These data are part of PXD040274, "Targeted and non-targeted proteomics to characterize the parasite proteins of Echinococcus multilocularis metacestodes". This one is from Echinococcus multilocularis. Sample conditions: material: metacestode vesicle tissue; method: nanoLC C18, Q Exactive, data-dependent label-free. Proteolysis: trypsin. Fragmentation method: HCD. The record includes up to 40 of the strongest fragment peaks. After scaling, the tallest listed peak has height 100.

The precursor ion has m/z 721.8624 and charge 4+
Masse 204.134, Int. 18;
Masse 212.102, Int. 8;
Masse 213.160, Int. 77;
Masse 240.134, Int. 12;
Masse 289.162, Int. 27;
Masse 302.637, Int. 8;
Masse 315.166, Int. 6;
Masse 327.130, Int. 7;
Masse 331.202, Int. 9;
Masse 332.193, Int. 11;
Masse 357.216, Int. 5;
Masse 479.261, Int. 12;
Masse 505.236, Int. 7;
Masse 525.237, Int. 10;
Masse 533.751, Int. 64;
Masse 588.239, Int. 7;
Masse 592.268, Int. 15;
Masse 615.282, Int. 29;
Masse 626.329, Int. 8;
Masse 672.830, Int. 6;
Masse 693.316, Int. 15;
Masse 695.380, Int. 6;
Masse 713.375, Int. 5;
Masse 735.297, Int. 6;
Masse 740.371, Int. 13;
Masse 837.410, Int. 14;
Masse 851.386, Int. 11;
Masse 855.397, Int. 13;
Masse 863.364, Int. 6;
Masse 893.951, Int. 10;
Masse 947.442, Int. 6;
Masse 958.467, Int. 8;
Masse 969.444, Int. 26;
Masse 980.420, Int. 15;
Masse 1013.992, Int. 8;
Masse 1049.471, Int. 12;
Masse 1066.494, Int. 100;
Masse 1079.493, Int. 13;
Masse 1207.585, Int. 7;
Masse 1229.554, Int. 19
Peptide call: EKVENLQQELSELHKVESATSTDNR
Probability: 0.99
Not ruled out: none
Modified residues: none
Calculated mass: 2883.4210 Da
Error: -0.2 ppm
Residues whose order the peaks leave open: E1-V3, E4-L6, S11-L13, S18-A19, T22-D23, N24-R25
Ion assignments:
240.134 b2-H2O
289.162 y2
357.216 b3
505.236 y4
592.268 y5
672.830 y12++
693.316 y6
695.380 b6-H2O
713.375 b6
837.410 y15++
851.386 y8
893.951 y16++
958.467 y17++
980.420 y9
1013.992 y18-NH3++
1079.493 y10
1207.585 y11
Likely interfering peptide: VLYPNDNFFQGK (2+), giving y2 204.134, b2 213.160, y3 332.193, y4 479.261, y5 626.329, y6 740.371, y7 855.397, y8 969.444, y9 1066.494, y10 1229.554